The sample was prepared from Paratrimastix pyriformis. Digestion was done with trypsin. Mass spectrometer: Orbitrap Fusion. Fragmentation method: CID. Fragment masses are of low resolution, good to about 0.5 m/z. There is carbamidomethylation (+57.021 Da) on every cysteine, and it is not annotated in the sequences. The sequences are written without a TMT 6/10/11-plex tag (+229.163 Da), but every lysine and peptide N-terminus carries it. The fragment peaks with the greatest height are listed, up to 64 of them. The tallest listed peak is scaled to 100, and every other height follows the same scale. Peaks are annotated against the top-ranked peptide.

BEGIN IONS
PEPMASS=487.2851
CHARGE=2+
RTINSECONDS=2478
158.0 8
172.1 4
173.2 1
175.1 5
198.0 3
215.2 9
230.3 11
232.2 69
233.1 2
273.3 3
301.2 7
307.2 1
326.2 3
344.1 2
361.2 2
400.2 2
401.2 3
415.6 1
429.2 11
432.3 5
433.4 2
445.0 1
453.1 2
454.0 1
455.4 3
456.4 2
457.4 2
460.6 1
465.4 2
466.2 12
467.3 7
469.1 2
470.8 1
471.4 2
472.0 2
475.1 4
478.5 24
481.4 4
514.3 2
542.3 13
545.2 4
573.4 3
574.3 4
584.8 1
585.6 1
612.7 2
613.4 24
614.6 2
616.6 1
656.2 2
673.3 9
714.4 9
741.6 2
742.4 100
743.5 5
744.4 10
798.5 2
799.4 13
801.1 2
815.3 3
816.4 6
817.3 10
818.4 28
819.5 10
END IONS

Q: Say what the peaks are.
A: y1-NH3+ at 158.0, y1+ at 175.1, y2-NH3+ at 215.2, y2+ at 232.2, b1+ at 301.2, a2+ at 401.2, b2+ at 429.2, y4+ at 432.3, y4+ 13C at 433.4, parent-H2O++ at 478.5, b3+ at 542.3, y5+ at 545.2, b4+ at 613.4, b4+ 13C at 614.6, y6+ at 673.3, a5+ at 714.4, b5+ at 742.4, b5+ 13C at 743.5, b6+ at 799.4

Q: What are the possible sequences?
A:
1) AQLAEGR | 0.95